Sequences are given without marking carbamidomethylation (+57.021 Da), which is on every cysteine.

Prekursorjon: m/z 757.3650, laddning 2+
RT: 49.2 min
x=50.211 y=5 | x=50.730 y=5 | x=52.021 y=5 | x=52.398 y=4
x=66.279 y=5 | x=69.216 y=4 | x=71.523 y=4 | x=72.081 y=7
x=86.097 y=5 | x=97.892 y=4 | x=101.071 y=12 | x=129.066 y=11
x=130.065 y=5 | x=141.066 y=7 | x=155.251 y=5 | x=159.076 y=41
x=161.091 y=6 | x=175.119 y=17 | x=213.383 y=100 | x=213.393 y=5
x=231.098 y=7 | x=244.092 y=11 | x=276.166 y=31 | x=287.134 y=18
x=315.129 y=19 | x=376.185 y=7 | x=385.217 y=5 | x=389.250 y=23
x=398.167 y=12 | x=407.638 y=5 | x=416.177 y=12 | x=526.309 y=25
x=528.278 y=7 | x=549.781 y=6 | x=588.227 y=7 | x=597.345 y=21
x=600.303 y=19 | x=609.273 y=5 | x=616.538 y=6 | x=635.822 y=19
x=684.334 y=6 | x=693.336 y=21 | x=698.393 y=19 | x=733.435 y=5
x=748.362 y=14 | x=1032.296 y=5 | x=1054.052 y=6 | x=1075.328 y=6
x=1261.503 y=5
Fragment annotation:
  175.12 y1 +R
  276.17 y2 +T
  389.25 y3 +I
  526.31 y4 +H
  597.35 y5 +A
  698.39 y6 +T
  549.78 y10²⁺
  600.30 y11²⁺ +T
  635.82 y12²⁺ +A
  693.34 y13²⁺ +D
  129.07 b2 +AG
  244.09 b3 +D
  315.13 b4 +A
  416.18 b5 +T
  588.23 b7 +GD
  684.33 y13-H2O²⁺
  398.17 b5-H2O
  101.07 a2
  287.13 a4
  748.36 p-H2O²⁺
  141.07 internal TG-H2O
  159.08 internal TG
  86.10 immonium L/I
Best candidate: AGDATGDDLTAHITR
Conf.: 99%
Not ruled out: nothing close
Calculated monoisotopic mass: 1512.7168 Da; Error: -0.9 ppm; Share of listed intensity explained: 62%; Cleavages seen: 11 of 14; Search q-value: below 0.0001; Source protein: Large subunit ribosomal protein L13e (CNAG_06095, J9W2G5); Position in protein: 134-148; Observed mass: 1512.715 Da

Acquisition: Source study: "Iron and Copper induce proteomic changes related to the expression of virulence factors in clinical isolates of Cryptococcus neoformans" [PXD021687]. The material is from Cryptococcus neoformans VNI. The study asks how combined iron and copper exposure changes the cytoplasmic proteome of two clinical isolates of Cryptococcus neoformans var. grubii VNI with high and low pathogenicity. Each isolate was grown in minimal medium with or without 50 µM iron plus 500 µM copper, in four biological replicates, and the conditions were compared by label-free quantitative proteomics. Experimental condition: strain: clinical isolate 2807 (VNI); material: cytoplasmic protein extract of yeast cells; medium: minimal medium. The proteins were cleaved with trypsin. Spectra from Q Exactive HF.